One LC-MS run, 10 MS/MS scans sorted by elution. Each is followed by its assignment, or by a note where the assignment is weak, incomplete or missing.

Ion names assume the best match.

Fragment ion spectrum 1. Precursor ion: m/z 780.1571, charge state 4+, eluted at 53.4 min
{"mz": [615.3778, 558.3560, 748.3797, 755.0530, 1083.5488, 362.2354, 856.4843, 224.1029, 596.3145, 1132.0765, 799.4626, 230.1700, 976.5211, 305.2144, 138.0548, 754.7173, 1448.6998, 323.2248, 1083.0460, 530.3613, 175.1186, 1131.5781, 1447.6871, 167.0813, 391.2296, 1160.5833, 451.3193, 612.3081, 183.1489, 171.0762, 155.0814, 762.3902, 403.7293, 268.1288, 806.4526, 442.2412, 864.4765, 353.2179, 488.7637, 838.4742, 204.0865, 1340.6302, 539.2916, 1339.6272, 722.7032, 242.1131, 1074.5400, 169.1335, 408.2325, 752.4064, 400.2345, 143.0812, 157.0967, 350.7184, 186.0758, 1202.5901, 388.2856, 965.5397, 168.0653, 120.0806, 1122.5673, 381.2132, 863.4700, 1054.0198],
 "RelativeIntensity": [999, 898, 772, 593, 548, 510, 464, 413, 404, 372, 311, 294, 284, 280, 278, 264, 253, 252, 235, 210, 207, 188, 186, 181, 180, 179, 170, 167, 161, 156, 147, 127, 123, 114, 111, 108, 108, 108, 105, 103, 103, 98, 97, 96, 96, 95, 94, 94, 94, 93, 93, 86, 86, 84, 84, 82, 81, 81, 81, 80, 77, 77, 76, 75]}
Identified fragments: no assignments
Putative peptide: none found
Measured neutral mass: 3116.599 Da

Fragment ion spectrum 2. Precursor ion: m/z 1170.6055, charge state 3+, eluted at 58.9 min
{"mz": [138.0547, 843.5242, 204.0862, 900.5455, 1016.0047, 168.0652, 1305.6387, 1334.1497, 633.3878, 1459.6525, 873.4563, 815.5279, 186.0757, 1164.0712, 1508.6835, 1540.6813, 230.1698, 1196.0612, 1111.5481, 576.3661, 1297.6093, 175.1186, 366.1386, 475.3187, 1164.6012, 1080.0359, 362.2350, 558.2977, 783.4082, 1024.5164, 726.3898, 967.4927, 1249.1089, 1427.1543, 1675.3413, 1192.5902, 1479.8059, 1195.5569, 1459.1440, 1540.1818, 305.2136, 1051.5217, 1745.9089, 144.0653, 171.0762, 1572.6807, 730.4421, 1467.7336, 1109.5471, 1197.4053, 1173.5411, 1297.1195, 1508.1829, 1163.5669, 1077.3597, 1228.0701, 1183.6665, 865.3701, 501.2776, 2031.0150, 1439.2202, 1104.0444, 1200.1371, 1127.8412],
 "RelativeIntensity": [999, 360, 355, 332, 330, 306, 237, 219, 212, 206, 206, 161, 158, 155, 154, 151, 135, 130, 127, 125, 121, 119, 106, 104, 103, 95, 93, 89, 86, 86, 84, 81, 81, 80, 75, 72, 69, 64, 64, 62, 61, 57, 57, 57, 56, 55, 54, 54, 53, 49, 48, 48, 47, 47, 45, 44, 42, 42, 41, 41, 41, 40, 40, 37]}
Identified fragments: no assignments
Putative peptide: none found
Measured neutral mass: 3508.795 Da

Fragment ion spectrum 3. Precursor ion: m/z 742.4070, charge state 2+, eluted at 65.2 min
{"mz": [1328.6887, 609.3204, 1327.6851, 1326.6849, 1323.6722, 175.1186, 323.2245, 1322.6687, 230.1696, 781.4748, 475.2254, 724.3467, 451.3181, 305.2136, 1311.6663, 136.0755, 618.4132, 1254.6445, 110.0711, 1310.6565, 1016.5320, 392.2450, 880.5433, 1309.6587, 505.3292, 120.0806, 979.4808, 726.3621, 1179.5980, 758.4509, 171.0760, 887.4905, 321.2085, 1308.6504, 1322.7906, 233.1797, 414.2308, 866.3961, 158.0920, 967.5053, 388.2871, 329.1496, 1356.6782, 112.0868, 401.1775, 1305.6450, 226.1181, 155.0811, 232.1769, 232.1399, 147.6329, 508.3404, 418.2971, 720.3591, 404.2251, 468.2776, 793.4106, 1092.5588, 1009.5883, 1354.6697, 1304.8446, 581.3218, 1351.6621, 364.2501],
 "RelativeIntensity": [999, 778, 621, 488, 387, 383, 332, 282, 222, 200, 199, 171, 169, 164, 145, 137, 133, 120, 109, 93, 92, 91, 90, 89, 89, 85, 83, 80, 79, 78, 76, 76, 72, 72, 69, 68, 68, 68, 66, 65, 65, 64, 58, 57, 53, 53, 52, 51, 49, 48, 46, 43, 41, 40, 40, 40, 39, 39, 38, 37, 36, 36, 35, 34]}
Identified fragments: y1 175.12, y2 232.14, y4 404.23, y7 758.45, y8 887.49, y9 1016.53, b1 468.28, b3 726.36, b5 967.51, y1-NH3 158.09, R-NH3 immonium 112.09, Y immonium 136.08, cleaved tag 305.21
Putative peptide: [TMTpro]-YEELQITAGR, probability 85%; alternatively other, probability 15%
Molecular formula: C59[13C]7H107N15[15N]2O21 | Calculated mass: 1482.8003 Da | Explained intensity: 15% | Measured neutral mass: 1482.799 Da | Residues the ladder does not order: L4-Q5, T7-A8

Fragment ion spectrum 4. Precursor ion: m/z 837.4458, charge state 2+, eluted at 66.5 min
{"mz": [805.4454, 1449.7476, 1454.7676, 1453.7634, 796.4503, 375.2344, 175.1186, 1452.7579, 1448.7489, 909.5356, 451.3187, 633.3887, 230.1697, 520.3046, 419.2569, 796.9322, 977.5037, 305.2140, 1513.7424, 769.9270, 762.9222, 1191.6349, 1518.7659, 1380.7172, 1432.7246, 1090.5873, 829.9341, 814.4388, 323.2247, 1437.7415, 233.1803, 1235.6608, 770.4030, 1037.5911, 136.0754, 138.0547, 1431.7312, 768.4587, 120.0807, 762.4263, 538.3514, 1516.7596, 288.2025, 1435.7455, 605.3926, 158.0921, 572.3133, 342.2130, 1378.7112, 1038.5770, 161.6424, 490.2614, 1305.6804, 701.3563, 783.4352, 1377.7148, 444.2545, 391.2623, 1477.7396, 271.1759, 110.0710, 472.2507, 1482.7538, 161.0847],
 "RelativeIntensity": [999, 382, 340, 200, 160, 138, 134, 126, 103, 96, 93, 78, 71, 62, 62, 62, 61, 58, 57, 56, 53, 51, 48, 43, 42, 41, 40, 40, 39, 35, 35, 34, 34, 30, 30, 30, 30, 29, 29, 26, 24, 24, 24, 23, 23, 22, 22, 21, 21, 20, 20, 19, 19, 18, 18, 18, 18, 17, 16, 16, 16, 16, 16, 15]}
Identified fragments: y1 175.12, y2 288.20, y3 375.23, y4 490.26, b1 419.26, b2 520.30, b3 633.39, b4 796.45, b5 909.54, b6 1037.59, y1-NH3 158.09, y2-NH3 271.18, y4-H2O 472.25, y6-CH4SO 701.36, y7-CH4SO 814.44, y8-CH4SO 977.50, y9-CH4SO 1090.59, y10-CH4SO 1191.63, b8-CH4SO 1235.66, b10-NH3 1482.75, a1 391.26, a3 605.39, a4 768.46, p-CH4SO 2+ 805.45, Y immonium 136.08, cleaved tag 305.21
Putative peptide: [TMTpro]-NTLYLQM[Oxidation]N[Deamidated]SLR, probability 95%
Molecular formula: C66[13C]7H121N17[15N]2O23S | Calculated mass: 1672.8779 Da | Explained intensity: 50% | Measured neutral mass: 1672.877 Da | Residues the ladder does not order: none

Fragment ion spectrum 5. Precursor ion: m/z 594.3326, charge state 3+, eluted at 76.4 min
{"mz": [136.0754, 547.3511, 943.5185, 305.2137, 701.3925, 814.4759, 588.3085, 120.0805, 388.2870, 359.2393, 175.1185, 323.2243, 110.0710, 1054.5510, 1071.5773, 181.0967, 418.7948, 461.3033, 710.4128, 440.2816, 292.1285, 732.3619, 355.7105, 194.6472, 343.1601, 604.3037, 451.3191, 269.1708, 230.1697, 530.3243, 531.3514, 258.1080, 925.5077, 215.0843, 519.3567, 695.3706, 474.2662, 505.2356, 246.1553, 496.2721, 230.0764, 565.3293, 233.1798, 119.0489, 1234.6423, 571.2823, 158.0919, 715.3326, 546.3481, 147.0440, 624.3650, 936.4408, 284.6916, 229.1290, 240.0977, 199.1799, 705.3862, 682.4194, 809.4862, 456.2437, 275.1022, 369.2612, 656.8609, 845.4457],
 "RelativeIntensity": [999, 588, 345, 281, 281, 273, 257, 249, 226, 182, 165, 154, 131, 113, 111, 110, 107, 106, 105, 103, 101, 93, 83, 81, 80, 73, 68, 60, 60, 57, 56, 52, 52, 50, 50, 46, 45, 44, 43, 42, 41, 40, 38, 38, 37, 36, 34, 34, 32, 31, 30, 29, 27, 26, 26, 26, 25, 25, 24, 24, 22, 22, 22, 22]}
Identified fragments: y1 175.12, y2 246.16, y3 359.24, y4 474.27, y5 588.31, y6 701.39, y7 814.48, y8 943.52, y9 1071.58, y10 1234.64, b2 547.35, b3 710.41, b3 2+ 355.71, y1-NH3 158.09, y2-NH3 229.13, y5-NH3 571.28, y8-H2O 925.51, y9-NH3 1054.55, b2-NH3 530.32, a2 519.36, a3 682.42, internal ND 230.08, internal QE-H2O 240.10, internal QE 258.11, internal YQ 292.13, internal IND 343.16, internal LIND 456.24, Y immonium 136.08, cleaved tag 305.21
Putative peptide: NK[TMTpro]YQELINDIAR, probability 99%
Molecular formula: C72[13C]7H130N20[15N]2O24 | Calculated mass: 1779.9804 Da | Explained intensity: 66% | Protein match: Ras GTPase-activating-like protein IQGAP1 (IQGAP1, P46940) | Location: 1476-1487 | Measured neutral mass: 1779.976 Da | Residues the ladder does not order: N1-K2

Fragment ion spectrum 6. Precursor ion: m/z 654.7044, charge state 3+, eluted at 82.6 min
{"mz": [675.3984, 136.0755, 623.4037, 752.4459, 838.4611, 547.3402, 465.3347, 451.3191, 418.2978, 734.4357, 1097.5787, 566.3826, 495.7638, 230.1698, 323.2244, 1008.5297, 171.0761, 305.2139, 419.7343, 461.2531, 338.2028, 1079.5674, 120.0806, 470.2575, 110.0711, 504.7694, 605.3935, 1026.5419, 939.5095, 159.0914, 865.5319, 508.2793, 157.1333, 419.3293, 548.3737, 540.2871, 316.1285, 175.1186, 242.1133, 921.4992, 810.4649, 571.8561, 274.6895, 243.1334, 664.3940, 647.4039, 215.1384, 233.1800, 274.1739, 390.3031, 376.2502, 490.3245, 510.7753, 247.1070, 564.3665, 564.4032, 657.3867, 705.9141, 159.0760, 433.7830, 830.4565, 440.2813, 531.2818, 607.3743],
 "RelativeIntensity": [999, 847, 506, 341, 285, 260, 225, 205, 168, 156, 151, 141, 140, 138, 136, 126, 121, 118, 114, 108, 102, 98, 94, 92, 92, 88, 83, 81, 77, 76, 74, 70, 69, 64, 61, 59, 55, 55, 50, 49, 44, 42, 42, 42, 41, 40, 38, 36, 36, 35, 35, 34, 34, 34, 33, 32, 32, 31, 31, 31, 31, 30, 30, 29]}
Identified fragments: no assignments
Putative peptide: unidentified
Measured neutral mass: 1961.091 Da

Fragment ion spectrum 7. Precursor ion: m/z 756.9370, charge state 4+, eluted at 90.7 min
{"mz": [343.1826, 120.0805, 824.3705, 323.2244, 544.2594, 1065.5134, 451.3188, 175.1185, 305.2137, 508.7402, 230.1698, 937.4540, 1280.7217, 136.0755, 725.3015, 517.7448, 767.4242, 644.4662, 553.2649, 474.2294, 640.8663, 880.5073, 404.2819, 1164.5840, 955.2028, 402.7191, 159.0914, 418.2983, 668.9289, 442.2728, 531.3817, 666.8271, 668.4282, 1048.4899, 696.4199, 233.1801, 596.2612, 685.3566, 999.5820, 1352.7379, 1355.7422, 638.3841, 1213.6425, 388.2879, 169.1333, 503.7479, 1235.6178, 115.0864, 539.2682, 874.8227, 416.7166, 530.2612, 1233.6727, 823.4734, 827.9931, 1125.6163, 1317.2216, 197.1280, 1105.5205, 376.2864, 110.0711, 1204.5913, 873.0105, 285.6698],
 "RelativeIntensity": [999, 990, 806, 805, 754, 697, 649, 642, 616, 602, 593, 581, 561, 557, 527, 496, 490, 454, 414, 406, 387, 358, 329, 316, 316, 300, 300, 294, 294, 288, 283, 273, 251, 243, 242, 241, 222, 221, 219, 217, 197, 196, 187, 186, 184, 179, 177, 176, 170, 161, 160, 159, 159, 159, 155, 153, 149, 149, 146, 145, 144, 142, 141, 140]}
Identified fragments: y1 175.12, y8 1280.72, y8 2+ 640.87, y12 2+ 999.58, b1 404.28, b3 638.38, b4 767.42, b5 880.51, b8 1213.64, b9 2+ 823.47, b10 2+ 873.01, a1 376.29, F immonium 120.08, cleaved tag 305.21
Putative peptide: [TMTpro]-VSFELFADK[TMTpro]VPK[TMTpro]TAE[Methyl]NFR, probability 80%; alternatively other, probability 20%
Measured neutral mass: 3023.719 Da

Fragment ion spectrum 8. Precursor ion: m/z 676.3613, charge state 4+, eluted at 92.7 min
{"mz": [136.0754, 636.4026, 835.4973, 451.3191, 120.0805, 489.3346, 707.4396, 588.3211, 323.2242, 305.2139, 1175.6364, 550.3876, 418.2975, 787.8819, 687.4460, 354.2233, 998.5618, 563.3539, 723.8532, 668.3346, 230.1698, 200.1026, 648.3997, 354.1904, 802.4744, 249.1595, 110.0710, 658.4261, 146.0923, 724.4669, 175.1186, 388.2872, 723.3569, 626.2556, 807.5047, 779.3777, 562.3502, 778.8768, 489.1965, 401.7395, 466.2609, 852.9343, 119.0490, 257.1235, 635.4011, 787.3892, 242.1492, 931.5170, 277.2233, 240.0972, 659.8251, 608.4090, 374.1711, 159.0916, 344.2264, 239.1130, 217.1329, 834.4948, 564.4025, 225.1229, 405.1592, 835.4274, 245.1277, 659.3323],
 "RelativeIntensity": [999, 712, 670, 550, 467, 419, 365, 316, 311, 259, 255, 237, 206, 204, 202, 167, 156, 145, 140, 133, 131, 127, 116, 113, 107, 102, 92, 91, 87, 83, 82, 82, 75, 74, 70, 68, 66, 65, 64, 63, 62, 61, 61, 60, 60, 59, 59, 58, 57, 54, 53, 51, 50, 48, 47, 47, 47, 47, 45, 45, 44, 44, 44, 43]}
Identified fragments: y1 451.32, y2 550.39, y3 687.45, y3 2+ 344.23, y4 802.47, y4 2+ 401.74, y5 931.52, y5 2+ 466.26, y7 1175.64, y7 2+ 588.32, y8 2+ 668.33, y11 2+ 852.93, b1 418.30, b2 489.33, b3 636.40, b4 707.44, b5 835.50, b6 998.56, y8-H2O 2+ 659.33, y8-NH3 2+ 659.83, y9-H2O 2+ 723.36, y9-NH3 2+ 723.85, y10-H2O 2+ 787.39, y10-NH3 2+ 787.88, a3 608.41, a5 807.50, internal AQ 200.10, internal PF-CO 217.13, internal LQ 242.15, internal PF 245.13, internal QQ 257.12, internal PFE 374.17, internal C[Carbamidomethyl]PF 405.16, internal PFED 489.20, internal PFEDH 626.26, H immonium 110.07, F immonium 120.08, Y immonium 136.08, cleaved tag 305.21
Putative peptide: [TMTpro]-IAFAQYLQQC[Carbamidomethyl]PFEDHVK[TMTpro], probability 99%
Molecular formula: C112[13C]14H190N26[15N]4O33S | Calculated mass: 2701.4183 Da | Explained intensity: 78% | Protein match: Albumin (ALB, P02768) | Location: 49-65 | Measured neutral mass: 2701.416 Da | Residues the ladder does not order: L7-Q9, P11-F12

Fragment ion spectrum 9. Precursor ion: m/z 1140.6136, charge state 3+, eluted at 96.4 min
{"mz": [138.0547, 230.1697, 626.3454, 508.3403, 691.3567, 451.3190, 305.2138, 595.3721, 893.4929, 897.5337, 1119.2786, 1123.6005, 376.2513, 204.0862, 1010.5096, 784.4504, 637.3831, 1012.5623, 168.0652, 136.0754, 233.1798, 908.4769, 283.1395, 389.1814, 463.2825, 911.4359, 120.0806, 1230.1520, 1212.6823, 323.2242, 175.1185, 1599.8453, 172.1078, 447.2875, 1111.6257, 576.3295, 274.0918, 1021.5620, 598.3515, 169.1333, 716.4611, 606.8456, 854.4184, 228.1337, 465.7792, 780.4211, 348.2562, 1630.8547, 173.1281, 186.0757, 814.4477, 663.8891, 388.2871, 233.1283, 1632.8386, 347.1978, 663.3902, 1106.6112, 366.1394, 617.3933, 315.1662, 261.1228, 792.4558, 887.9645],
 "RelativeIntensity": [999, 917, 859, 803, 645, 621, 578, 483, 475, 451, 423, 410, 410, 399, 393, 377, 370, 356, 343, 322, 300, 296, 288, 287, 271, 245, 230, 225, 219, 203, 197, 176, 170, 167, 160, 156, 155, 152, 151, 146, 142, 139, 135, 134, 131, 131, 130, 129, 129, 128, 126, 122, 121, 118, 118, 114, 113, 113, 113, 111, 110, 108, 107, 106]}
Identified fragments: no assignments
Putative peptide: no confident match
Measured neutral mass: 3418.819 Da

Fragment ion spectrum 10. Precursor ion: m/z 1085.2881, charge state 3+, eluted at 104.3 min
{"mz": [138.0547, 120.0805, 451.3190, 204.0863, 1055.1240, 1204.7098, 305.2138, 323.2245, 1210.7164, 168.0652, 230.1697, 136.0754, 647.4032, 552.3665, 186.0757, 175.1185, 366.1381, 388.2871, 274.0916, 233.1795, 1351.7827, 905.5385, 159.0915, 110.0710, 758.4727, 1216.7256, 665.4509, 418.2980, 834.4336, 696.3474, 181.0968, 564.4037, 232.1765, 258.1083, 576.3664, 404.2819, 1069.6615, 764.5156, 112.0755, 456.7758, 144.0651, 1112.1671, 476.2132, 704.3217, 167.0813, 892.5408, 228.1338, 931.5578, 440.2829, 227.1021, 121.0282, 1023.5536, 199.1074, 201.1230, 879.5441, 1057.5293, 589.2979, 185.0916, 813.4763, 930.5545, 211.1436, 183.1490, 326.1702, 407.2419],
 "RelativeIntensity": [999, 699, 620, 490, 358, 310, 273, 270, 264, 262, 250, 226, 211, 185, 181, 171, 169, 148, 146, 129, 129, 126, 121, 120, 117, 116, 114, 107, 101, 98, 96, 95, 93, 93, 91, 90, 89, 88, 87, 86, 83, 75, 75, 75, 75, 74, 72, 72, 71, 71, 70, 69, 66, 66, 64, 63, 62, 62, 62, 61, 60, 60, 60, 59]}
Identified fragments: y1 451.32, y2 552.37, y3 665.45, y4 764.52, y5 879.54, y8 1204.71, y9 1351.78, y10 2+ 892.54, y13 2+ 1055.12, y16 2+ 1210.72, b8 834.43, b3-H2O 258.11, b5-H2O 476.21, b6-H2O 589.30, b7-NH3 704.32, internal PEV 326.17, internal PEVK[TMTpro] 758.47, internal PEVK[TMTpro]F 905.54, F immonium 120.08, cleaved tag 305.21
Putative peptide: TSSFALNLPTLPEVK[TMTpro]FPEVDVLTK[TMTpro], probability 90%
Molecular formula: C139[13C]14H247N29[15N]4O43 | Calculated mass: 3252.8507 Da | Explained intensity: 39% | Protein match: Apolipoprotein B-100 (APOB, P04114) | Location: 3776-3799 | Measured neutral mass: 3252.842 Da | Residues the ladder does not order: T1-L8, P9-L11, P12-V14, P17-V19

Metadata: Derived from Homo sapiens. The proteins were cleaved with trypsin. Instrument: Orbitrap Exploris 480 (fragmentation by HCD).